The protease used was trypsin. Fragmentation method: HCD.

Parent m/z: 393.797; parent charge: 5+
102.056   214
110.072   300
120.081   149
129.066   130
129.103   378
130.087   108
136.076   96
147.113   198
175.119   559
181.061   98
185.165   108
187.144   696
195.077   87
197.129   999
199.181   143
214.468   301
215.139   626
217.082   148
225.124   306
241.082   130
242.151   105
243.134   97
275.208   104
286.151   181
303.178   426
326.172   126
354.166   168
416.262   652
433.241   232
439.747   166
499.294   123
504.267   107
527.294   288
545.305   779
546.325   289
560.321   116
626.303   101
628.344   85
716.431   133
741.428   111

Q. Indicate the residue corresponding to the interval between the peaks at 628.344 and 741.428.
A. The residue matching the gap of 113.084 is leucine or isoleucine (L/I), residue mass 113.084.

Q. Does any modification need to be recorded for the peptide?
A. No, nothing to report.

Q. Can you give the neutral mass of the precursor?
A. With 1.00728 as the proton mass, (m/z − 1.00728) × 5 = 1963.949 Da.

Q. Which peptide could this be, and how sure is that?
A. TIEEQLDEEHLESHKK 0.99

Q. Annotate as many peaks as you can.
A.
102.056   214 immonium E
110.072   300 immonium H
120.081   149 unassigned
129.066   130 unassigned
129.103   378 y1-H2O+
130.087   108 y1-NH3+
136.076   96 unassigned
147.113   198 y1+
175.119   559 unassigned
181.061   98 unassigned
185.165   108 unassigned
187.144   696 a2+
195.077   87 unassigned
197.129   999 b2-H2O+
199.181   143 unassigned
214.468   301 unassigned
215.139   626 b2+
217.082   148 unassigned
225.124   306 unassigned
241.082   130 unassigned
242.151   105 unassigned
243.134   97 unassigned
275.208   104 y2+
286.151   181 unassigned
303.178   426 unassigned
326.172   126 b3-H2O+
354.166   168 unassigned
416.262   652 unassigned
433.241   232 unassigned
439.747   166 y7++
499.294   123 unassigned
504.267   107 y8++
527.294   288 unassigned
545.305   779 unassigned
546.325   289 unassigned
560.321   116 unassigned
626.303   101 y10++
628.344   85 y5+
716.431   133 unassigned
741.428   111 y6+